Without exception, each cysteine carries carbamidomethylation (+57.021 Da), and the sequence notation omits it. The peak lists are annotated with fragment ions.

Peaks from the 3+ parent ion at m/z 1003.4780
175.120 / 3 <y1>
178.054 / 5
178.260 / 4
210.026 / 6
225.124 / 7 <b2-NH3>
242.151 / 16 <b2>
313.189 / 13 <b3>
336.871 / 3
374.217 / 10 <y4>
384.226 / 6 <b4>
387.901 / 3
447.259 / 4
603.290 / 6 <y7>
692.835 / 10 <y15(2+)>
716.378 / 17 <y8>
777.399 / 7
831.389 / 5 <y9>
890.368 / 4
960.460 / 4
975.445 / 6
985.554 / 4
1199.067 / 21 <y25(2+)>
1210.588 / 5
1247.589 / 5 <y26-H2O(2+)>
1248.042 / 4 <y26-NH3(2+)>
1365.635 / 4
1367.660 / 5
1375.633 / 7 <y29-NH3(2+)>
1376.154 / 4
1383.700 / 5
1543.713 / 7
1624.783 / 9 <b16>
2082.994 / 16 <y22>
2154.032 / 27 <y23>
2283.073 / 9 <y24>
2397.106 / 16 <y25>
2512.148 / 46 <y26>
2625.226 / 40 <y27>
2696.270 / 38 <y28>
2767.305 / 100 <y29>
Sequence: LQAALDNEAGGRPAMEPGNGS[+27.9949]LDLGGDAAGR (0.80)

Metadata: Organism(s): Mus musculus. Sample conditions: strain: EGFP-SSC cell line; material: spermatogonial stem cell lysate; treatment: H3K9me2 peptide bait; time: 48 h differentiation co-culture; extract: biotin-streptavidin peptide pull-down, on-bead digest. Digest: trypsin. Note that the instrument was Orbitrap Fusion Lumos. Multiply charged fragments may be listed at their singly charged m/z, since the data were charge-deconvoluted.